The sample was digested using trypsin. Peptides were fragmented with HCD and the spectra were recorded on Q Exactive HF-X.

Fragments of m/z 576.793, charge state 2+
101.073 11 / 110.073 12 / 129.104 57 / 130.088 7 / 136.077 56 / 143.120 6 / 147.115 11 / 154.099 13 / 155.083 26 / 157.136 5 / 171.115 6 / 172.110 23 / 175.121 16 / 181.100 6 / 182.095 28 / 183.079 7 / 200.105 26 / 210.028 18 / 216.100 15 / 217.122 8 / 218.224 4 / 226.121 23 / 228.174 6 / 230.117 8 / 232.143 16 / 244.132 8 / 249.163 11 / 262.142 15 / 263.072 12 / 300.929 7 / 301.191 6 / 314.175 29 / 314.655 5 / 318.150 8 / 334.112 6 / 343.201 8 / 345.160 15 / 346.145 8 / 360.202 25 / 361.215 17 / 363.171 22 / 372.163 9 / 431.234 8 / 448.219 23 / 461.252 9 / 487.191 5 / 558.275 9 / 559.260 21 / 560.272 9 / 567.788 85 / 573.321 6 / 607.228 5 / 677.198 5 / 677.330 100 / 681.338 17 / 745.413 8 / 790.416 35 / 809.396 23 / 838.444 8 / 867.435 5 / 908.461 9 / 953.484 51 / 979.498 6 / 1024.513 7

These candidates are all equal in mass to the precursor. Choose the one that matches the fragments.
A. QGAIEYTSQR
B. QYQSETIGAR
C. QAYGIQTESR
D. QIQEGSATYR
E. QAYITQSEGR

Pick E, QAYITQSEGR. Series b and y, matched ions: 2 for A, 2 for B, 6 for C, 2 for D and 9 for E.

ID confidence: 0.99
Explained peaks: 175.121 = y1; 232.143 = y2; 448.219 = y4; 677.330 = y6; 790.416 = y7; 953.484 = y8; 1024.513 = y9; 200.105 = b2; 363.171 = b3; 558.275 = y5-H2O; 559.260 = y5-NH3; 182.095 = b2-H2O; 183.079 = b2-NH3; 345.160 = b3-H2O; 346.145 = b3-NH3; 101.073 = a1; 172.110 = a2; 567.788 = precursor-H2O++; 216.100 = int QS; 230.117 = int TQ; 343.201 = int ITQ; 136.077 = immonium Y